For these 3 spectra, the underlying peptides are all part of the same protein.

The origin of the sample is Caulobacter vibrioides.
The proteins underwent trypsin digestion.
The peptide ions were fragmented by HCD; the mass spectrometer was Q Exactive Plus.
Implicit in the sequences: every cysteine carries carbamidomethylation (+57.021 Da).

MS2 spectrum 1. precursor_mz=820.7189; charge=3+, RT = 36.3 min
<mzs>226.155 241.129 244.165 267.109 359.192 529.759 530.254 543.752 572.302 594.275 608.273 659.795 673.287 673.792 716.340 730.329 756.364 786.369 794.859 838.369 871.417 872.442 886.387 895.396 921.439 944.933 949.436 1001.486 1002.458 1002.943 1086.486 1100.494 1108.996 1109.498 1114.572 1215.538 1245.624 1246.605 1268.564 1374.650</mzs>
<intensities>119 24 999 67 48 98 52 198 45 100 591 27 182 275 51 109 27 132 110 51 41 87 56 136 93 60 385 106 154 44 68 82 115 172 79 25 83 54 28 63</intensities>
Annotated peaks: y_2 (244.165), b_10^2+ (608.273), b_8 (949.436), b_11^2+ (673.792), b_9^2+ (543.752), b_6 (673.287), b_19^2+ 13C (1109.498), b_15^2+ (895.396), b_7 (786.369), y_2-18 (226.155), b_19^2+ (1108.996), b_13^2+ (794.859), b_12^2+ (730.329), y_9 (1001.486), a_8 (921.439), y_8 (872.442), y_11 (1245.624), b_19-17^2+ (1100.494), y_10 (1114.572), b_9 (1086.486), int(HE) (267.109), y_12 (1374.650), b_16^2+ (944.933), b_15-18^2+ (886.387), b_14^2+ (838.369), y_3 (359.192), y_5 (572.302), y_13^2+ (756.364), b_10 (1215.538), b_2-17 (241.129)
Plausible peptides:
- TREGNDLYHEMIESNVNVDPK	99%

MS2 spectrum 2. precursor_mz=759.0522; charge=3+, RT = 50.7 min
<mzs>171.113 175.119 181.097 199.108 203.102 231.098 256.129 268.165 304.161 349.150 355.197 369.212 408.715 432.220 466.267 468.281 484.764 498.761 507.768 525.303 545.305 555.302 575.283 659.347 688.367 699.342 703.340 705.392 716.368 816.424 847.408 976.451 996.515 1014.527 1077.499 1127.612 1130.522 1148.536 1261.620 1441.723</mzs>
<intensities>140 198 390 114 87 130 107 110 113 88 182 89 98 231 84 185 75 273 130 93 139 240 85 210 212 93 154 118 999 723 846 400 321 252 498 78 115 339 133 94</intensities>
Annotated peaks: y_6 (716.368), y_7 (847.408), b_8 (816.424), y_9 (1077.499), y_8 (976.451), int(PT-18) (181.097), y_10 (1148.536), b_10-18 (996.515), b_10 (1014.527), y_3 (432.220), b_7 (688.367), y_5 (659.347), y_1 (175.119), b_5 (468.281), int(PSAV) (355.197), int(AV) (171.113), y_4 (545.305), y_11 (1261.620), int(TE) (231.098), y_10-18 (1130.522), int(PT) (199.108), y_2 (304.161), int(PSA) (256.129), y_6-17 (699.342), b_6 (525.303), b_4 (369.212), int(GYQ) (349.150), int(TE-28) (203.102), int(PSAVGY) (575.283), b_11 (1127.612)
Plausible peptides:
- IPSAVGYQPTLATEMGNLQER	98%

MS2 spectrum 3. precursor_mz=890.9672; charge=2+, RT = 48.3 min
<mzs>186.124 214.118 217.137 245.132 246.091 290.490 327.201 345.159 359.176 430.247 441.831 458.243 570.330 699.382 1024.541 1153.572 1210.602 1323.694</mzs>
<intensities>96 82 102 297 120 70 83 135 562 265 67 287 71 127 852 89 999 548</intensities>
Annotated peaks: y_11 (1210.602), y_9 (1024.541), b_3 (359.176), y_12 (1323.694), b_2 (245.132), b_4 (458.243), a_4 (430.247), int(MNV) (345.159), y_6 (699.382), int(MN) (246.091), a_2 (217.137), int(NV-28) (186.124), y_10 (1153.572), int(NVI) (327.201), int(NV) (214.118), y_5 (570.330)
Plausible peptides:
- IMNVIGEPIDEQGPIR	99%

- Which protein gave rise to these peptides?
  ATP synthase subunit beta (atpD, Q9A2V9).

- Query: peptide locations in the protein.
  IMNVIGEPIDEQGPIR (150-165), TREGNDLYHEMIESNVNVDPK (246-266), IPSAVGYQPTLATEMGNLQER (337-357).

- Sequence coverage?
  That is 58 of 539 residues, so 11%.